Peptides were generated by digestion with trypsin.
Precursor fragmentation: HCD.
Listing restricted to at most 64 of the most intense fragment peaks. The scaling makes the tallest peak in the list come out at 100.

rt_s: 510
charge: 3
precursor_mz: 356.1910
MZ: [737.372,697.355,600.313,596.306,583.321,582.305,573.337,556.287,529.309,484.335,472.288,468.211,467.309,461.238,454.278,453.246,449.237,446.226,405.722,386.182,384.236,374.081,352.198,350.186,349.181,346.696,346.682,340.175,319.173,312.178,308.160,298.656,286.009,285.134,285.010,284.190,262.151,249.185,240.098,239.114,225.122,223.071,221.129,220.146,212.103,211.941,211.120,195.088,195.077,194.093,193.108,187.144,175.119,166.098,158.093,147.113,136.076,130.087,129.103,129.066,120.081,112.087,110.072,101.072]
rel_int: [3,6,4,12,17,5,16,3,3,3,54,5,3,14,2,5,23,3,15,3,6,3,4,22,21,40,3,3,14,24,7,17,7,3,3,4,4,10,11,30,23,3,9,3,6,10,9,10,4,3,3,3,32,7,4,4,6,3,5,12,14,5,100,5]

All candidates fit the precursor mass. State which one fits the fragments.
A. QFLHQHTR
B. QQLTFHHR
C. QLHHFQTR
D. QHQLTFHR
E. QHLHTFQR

B (QQLTFHHR).

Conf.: confident
Explained peaks: {"101.072": "a1", "110.072": "imm(H)", "112.087": "imm(R-NH3)", "120.081": "imm(F)", "158.093": "y1-NH3", "175.119": "y1", "225.122": "y3++", "239.114": "b2-H2O", "240.098": "b2-NH3", "285.134": "internal FH", "298.656": "y4++", "312.178": "y2", "340.175": "y5-H2O++", "349.181": "y5++", "350.186": "parent-H2O+++", "352.198": "b3-H2O", "386.182": "internal TFH", "405.722": "y6++", "449.237": "y3", "453.246": "b4-H2O", "461.238": "y7-NH3++", "596.306": "y4", "600.313": "b5-H2O", "697.355": "y5", "737.372": "b6-H2O"}